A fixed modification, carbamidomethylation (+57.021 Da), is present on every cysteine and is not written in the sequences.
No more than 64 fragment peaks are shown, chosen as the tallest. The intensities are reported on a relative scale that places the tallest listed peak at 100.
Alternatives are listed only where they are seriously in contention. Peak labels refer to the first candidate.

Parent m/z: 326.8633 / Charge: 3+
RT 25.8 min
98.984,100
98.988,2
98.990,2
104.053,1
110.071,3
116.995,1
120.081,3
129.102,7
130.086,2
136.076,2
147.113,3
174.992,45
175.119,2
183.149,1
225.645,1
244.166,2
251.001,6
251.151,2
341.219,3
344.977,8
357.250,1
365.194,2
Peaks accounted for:
110.071: Imm-H
129.102: y1-H2O
130.086: y1-NH3
147.113: y1
251.151: b2
357.250: y3
365.194: b3
Peptide call: IHNIGSPLK (prob. 90%)
Modifications: none
Formula: C44H75N13O12
Monoisotopic mass: 977.5658 Da
Share of listed intensity explained: 10%
Bond coverage: 4 of 8
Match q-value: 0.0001

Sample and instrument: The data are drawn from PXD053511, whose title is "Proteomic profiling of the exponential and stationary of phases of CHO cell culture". The sample originates from Cricetulus griseus. The sample: strain: CHO-K1GS (non-antibody producing); material: cell pellet; medium: CD FortiCHO with 4 mM L-glutamine; treatment: cycloheximide before harvest; dose: 100 µg/ml for 5 min; time: 96 h (exponential phase). Proteolysis: trypsin. Mass spectrometer: Orbitrap Eclipse. Fragmentation method: HCD.